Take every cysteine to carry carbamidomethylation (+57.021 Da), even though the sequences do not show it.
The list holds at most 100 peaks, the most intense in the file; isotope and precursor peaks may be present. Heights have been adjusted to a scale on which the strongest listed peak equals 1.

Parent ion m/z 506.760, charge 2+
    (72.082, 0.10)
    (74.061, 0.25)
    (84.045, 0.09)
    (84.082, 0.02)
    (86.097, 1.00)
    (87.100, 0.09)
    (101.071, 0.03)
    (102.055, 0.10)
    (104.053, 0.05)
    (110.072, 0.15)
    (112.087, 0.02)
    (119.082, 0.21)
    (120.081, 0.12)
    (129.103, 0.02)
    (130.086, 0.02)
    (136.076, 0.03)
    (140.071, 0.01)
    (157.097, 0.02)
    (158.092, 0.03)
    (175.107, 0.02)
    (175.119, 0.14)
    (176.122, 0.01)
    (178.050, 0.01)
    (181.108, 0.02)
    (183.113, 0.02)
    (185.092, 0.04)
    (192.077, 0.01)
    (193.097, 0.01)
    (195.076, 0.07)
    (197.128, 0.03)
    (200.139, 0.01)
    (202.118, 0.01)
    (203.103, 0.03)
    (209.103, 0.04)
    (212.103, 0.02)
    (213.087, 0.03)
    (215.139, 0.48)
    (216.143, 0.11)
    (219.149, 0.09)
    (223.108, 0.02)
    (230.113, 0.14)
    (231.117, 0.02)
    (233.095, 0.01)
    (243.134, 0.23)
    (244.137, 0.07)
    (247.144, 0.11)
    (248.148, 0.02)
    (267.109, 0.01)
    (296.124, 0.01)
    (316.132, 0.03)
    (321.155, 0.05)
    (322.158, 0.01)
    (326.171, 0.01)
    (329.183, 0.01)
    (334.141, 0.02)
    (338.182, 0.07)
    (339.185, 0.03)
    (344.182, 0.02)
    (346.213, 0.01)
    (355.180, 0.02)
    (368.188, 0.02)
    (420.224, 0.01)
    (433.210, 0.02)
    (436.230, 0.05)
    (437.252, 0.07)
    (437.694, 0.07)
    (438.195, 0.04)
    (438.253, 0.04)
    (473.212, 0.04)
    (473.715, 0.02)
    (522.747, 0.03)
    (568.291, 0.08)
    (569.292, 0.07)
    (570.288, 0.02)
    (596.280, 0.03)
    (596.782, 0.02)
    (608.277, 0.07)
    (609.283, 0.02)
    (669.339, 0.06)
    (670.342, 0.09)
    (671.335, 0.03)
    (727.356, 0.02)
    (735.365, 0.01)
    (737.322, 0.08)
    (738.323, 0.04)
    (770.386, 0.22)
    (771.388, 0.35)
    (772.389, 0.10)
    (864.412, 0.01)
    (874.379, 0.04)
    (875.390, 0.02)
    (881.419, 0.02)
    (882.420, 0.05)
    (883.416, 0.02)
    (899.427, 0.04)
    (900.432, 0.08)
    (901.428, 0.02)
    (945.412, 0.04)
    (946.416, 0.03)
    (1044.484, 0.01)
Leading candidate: LETTMVYR
Chance of being right: 0.99
PTMs: none
Monoisotopic mass: 1011.5059 Da
Matched intensity: 57%
Protein match: Soluble lytic murein transglycosylase SdpA (sdpA, A0A0H3C7P1)
Residues: 655-662
Specificity: one end was not made by the enzyme
Marked peaks: 175.12 y1, 338.18 y2, 437.25 y3, 568.29 y4, 669.34 y5, 770.39 y6, 899.43 y7, 243.13 b2, 344.18 b3, 158.09 y1-NH3, 321.16 y2-NH3, 420.22 y3-NH3, 881.42 y7-H2O, 326.17 b3-H2O, 215.14 a2, 175.11 int. TT-CO, 185.09 int. TT-H2O, 203.10 int. TT, 231.12 int. MV, 233.10 int. TM, 316.13 int. TTM-H2O, 334.14 int. TTM, 433.21 int. TTMV, 72.08 imm. V, 74.06 imm. T, 84.05 imm. E-H2O, 86.10 imm. L/I, 102.06 imm. E, 104.05 imm. M, 112.09 imm. R-NH3, 136.08 imm. Y, 87.10 imm. L/I 13C, 176.12 y1 13C, 216.14 a2 13C, 244.14 b2 13C, 322.16 y2-NH3 13C, 339.19 y2 13C, 438.25 y3 13C

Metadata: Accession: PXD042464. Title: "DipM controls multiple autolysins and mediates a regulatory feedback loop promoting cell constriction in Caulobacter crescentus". The sample was taken from Caulobacter vibrioides. Sample details: strain: NA1000 derivative; material: cells; extract: anti-FLAG co-immunoprecipitation after formaldehyde crosslinking. Proteolysis: trypsin. Instrument: Q Exactive Plus; fragmentation: HCD.